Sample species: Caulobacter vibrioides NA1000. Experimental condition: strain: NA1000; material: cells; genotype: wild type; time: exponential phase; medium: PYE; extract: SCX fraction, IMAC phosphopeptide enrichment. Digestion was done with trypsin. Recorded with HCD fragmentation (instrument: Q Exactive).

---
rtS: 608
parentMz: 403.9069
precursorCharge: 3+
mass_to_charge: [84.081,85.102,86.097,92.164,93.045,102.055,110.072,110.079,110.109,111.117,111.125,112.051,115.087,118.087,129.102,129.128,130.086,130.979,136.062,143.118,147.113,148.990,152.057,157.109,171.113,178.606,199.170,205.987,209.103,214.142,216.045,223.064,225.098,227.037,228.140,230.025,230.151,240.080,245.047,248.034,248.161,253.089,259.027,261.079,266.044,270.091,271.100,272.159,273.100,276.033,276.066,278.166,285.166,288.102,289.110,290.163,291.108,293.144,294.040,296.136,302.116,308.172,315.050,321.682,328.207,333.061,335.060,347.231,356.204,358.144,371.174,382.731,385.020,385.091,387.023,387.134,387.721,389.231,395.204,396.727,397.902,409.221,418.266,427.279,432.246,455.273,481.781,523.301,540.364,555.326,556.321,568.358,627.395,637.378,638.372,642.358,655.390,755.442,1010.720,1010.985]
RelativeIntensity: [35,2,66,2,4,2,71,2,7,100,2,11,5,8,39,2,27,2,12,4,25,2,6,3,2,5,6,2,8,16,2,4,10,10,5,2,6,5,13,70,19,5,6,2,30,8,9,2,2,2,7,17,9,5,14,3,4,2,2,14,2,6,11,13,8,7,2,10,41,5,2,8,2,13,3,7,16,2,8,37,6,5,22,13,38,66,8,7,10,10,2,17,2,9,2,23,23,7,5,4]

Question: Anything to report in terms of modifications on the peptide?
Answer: The answer is no.

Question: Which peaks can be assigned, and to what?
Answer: 147.113 (y1 +K), 248.161 (y2 +T), 347.231 (y3 +V), 418.266 (y4 +A), 555.326 (y5 +H), 278.166 (y5^2), 642.358 (y6 +S), 321.682 (y6^2), 755.442 (y7 +I), 285.166 (b2 +RQ), 356.204 (b3 +A), 178.606 (b3^2), 455.273 (b4 +V), 228.140 (b4^2), 568.358 (b5 +I), 655.390 (b6 +S), 396.727 (b7^2 +H), 432.246 (b8^2 +A), 481.781 (b9^2 +V), 129.102 (y1-18), 130.086 (y1-17), 230.151 (y2-18), 637.378 (b6-18), 387.721 (b7-18^2), 523.301 (b10-18^2), 328.207 (a3), 427.279 (a4), 540.364 (a5), 627.395 (a6), 397.902 (precursor-18^3), 143.118 (internal AV-28), 171.113 (internal AV), 209.103 (internal HA), 225.098 (internal SH), 272.159 (internal AVT), 296.136 (internal SHA), 308.172 (internal HAV), 395.204 (internal SHAV), 409.221 (internal ISHA), 84.081 (immonium K-17), 86.097 (immonium L/I), 110.072 (immonium H)

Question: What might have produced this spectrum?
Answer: RQAVISHAVTK
Confidence in the match: 99%

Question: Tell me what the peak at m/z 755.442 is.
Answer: Identity of m/z 755.442: y7 - the last 7 residues (ISHAVTK), charge 1+.

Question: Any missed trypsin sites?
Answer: After R1; 1 in total.

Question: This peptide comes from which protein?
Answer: Type I restriction-modification system specificity subunit (CCNA_00657, A0A0H3C7H7), residues 208 to 218.